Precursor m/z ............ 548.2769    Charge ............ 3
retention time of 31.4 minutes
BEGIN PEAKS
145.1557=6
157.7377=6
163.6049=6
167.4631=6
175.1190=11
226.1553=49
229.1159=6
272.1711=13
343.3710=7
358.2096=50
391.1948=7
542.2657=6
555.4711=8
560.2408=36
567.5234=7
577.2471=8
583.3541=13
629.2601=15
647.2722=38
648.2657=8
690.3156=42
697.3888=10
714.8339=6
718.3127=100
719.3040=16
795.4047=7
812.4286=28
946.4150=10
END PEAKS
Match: RNSSDSAIDNPKPNK
Certainty: 99%
Elemental formula: C66H111N23O26
Error: +1.1 ppm
Matched intensity: 78%
Cleavages seen: 7 of 14
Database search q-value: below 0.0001
Taxon: Homo sapiens
Measured neutral mass: 1641.809 Da
Residues whose order the peaks leave open: R1-D5, P11-K12, P13-K15
Annotated peaks: {"int(PK)": 226.1553, "int(ID)": 229.1159, "y3": 358.2096, "precursor-H2O+++": 542.2657, "b5": 560.2408, "y5": 583.3541, "b6-H2O": 629.2601, "b6": 647.2722, "a7": 690.3156, "y6": 697.3888, "b7": 718.3127, "y7-NH3": 795.4047, "y7": 812.4286, "b9": 946.4150}

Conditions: In terms of species, the sample is from Homo sapiens. Conditions of this sample: material: primary meningeal cells; extract: tryptic digest, total proteome. Proteins were digested with trypsin. The mass spectrometer was Q Exactive HF.